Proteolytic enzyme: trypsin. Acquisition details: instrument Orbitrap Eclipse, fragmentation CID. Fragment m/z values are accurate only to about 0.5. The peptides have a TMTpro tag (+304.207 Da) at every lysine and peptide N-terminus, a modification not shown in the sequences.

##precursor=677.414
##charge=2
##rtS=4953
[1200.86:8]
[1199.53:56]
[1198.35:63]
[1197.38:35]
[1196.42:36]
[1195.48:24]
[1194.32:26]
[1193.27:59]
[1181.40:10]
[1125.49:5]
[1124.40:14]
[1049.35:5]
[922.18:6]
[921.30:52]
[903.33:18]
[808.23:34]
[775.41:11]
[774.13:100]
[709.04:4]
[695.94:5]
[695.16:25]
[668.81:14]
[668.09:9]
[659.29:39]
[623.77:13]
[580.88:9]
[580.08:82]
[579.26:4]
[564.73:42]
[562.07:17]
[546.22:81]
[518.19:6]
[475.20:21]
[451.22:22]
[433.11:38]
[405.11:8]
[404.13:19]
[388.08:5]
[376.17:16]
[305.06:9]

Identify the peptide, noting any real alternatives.
GALLDEK 95%

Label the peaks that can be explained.
433.11	b2
451.22	y1
518.19	a3
546.22	b3
562.07	y2-H2O
580.08	y2
659.29	b4
668.09	precursor-H2O++
695.16	y3
774.13	b5
808.23	y4
903.33	b6
921.30	y5
922.18	y5 M+1

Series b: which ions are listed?
b2, b3, b4, b5 and b6.

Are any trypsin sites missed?
None present.

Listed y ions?
y1, y2, y3, y4 and y5.

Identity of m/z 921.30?
The peak at m/z 921.30 is y5: the last 5 residues (LLDEK), charge 1+.